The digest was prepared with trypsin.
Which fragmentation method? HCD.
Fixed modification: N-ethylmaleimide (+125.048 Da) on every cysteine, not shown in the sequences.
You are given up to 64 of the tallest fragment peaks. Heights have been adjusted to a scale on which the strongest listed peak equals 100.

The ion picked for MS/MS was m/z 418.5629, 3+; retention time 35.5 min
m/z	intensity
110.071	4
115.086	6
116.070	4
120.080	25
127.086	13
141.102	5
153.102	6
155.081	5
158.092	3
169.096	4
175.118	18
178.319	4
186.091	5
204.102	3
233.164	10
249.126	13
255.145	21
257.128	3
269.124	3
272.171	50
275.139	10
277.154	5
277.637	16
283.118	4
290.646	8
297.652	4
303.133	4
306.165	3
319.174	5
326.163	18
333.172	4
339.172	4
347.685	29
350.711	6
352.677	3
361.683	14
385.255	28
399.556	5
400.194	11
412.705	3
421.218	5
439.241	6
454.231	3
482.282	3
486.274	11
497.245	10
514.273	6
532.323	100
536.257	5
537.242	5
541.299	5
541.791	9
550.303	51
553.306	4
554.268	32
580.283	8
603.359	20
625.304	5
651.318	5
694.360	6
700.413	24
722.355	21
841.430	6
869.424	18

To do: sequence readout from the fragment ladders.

Precursor record: m/z 418.5629 | charge 3+ | neutral mass 1252.667 Da.

y ladder, starting at 19.018 for water plus a proton, read from the C-terminus:
y1 175.118: +156.100 = R
y2 272.171: +97.053 = P
y3 385.255: +113.084 = L/I
y4 532.323: +147.068 = F
y5 603.359: +71.036 = A
y6 700.413: +97.054 = P
From the last y ion up to MH+: 553.26 = a gap, not read here

From the N-terminus, the b series, with one proton (1.007) as its origin:
b2 155.081: +154.074 = a gap consistent with G + P
b4 439.241: +284.160 = a gap consistent with Q + R
b5 554.268: +115.027 = D
b6 651.318: +97.050 = P
b7 722.355: +71.037 = A
b8 869.424: +147.069 = F
What is left from the last b ion to MH+ less water: 366.24 = a gap, not read here

The steps fix [154.074][284.160]DPAFLPR, where a mass stands for residues that they leave open. Read L as L or I.

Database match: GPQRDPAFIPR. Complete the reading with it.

Gap 154.074 -> GP (154.074)
Gap 284.160 -> QR (284.160)
The whole peptide comes to 1252.668 Da, against 1252.667 measured.

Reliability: near certain, 99%
Fragment ions: 120.08 (Imm-F), 127.09 (a2), 141.10 (int. PA-CO), 155.08 (b2), 158.09 (y1-NH3), 169.10 (int. PA), 175.12 (y1), 255.15 (a3), 269.12 (b5-NH3^2), 272.17 (y2), 277.64 (b5^2), 326.16 (b6^2), 350.71 (y6^2), 352.68 (b7-H2O^2), 361.68 (b7^2), 385.26 (y3), 399.56 (y10^3), 400.19 (int. QRD), 439.24 (b4), 486.27 (y8^2), 497.25 (int. PQRD), 532.32 (y4), 536.26 (b5-H2O), 537.24 (b5-NH3), 541.30 (y9-H2O^2), 541.79 (y9-NH3^2), 550.30 (y9^2), 554.27 (b5), 603.36 (y5), 651.32 (b6), 694.36 (a7), 700.41 (y6), 722.36 (b7), 841.43 (a8), 869.42 (b8)